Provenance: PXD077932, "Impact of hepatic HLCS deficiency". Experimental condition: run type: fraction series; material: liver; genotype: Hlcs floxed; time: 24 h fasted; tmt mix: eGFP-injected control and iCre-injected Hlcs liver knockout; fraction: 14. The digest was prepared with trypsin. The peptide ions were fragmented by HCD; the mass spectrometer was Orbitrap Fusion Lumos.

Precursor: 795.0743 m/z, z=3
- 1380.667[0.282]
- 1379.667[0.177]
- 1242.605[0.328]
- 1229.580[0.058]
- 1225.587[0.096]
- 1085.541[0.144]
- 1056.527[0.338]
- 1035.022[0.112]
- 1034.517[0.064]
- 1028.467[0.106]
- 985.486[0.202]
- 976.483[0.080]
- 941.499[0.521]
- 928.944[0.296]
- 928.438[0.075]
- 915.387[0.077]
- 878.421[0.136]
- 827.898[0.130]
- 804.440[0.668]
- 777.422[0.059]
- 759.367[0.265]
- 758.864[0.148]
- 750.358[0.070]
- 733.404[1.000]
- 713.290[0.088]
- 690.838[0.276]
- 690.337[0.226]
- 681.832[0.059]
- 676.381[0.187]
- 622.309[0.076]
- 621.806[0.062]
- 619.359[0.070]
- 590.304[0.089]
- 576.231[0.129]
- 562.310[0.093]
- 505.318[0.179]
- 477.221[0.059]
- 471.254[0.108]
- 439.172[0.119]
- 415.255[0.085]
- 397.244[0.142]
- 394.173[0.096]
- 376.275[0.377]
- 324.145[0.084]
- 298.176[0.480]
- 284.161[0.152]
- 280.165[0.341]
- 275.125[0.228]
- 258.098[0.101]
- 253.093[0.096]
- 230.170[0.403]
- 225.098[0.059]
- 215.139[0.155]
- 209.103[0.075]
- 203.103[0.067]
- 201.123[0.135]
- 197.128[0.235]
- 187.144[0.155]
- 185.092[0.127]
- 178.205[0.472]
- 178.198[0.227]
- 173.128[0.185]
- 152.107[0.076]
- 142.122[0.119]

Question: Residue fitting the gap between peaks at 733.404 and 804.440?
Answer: For a gap of 71.036, the match is alanine (A), with residue mass 71.037.

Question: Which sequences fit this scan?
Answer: LTTVLTTHHHWDHAGGNEK(+229.16) (0.99)

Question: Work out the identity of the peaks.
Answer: {"173.128": "int TV-CO", "185.092": "int TT-H2O", "187.144": "a_2", "197.128": "b_2-H2O", "201.123": "int TV", "203.103": "int TT", "209.103": "int HA", "215.139": "b_2", "225.098": "int DH-CO", "230.170": "cleaved tag", "253.093": "int DH", "275.125": "int HH", "298.176": "b_3-H2O", "324.145": "int HW", "376.275": "y_1", "397.244": "b_4-H2O", "415.255": "b_4", "439.172": "int HWD", "471.254": "y_7(2+)", "477.221": "int TTHH", "505.318": "y_2", "576.231": "int HHWD", "619.359": "y_3", "621.806": "y_9(2+)", "622.309": "y_9(2+) M+1", "676.381": "y_4", "690.337": "y_10(2+)", "690.838": "y_10(2+) M+1", "733.404": "y_5", "750.358": "y_11-NH3(2+)", "758.864": "y_11(2+)", "759.367": "y_11(2+) M+1", "804.440": "y_6", "928.438": "y_14(2+)", "941.499": "y_7", "1034.517": "y_16(2+)", "1035.022": "y_16(2+) M+1", "1056.527": "y_8", "1225.587": "y_9-NH3", "1242.605": "y_9", "1379.667": "y_10", "1380.667": "y_10 M+1"}

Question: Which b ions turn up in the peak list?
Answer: b2 and b4.

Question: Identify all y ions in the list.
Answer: y1, y2, y3, y4, y5, y6, y7, y8, y9, y10, y11, y14 and y16.

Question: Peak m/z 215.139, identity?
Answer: The identity of the m/z 215.139 peak is b_2: the first 2 residues (LT), charge 1+.

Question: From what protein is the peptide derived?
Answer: Hydroxyacylglutathione hydrolase, mitochondrial (Hagh, Q99KB8), residues 96 to 114.